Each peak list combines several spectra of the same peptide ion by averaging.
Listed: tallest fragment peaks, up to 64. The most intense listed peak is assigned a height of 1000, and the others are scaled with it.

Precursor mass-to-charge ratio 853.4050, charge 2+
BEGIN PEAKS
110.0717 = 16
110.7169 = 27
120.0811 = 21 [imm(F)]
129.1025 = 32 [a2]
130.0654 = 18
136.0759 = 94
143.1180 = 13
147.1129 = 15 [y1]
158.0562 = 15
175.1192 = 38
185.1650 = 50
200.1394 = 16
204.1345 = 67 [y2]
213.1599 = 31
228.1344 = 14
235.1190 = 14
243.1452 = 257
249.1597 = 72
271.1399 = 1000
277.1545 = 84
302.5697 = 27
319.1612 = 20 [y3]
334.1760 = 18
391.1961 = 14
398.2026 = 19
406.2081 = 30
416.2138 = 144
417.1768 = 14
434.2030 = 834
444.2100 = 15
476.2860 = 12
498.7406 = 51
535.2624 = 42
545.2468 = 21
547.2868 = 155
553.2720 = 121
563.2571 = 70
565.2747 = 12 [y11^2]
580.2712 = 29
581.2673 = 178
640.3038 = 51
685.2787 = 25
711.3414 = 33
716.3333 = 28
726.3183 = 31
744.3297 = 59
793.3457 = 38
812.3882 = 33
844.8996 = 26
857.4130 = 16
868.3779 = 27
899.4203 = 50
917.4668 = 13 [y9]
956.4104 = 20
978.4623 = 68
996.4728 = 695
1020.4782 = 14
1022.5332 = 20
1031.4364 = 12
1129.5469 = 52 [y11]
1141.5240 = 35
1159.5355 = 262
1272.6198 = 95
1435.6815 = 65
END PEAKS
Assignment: VGFDGTPDGEKAVNDGK 0.90
Mods: none
Formula: C72H112N20O28
Monoisotopic mass: 1704.7955 Da
Matched intensity: 4%
Bond coverage: 5 of 16
Organism: Escherichia coli
Order not fixed by the main ion series: V1-T6, P7-D8, G9-N14

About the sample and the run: Species of origin: Escherichia coli. The experiment used HCD for fragmentation.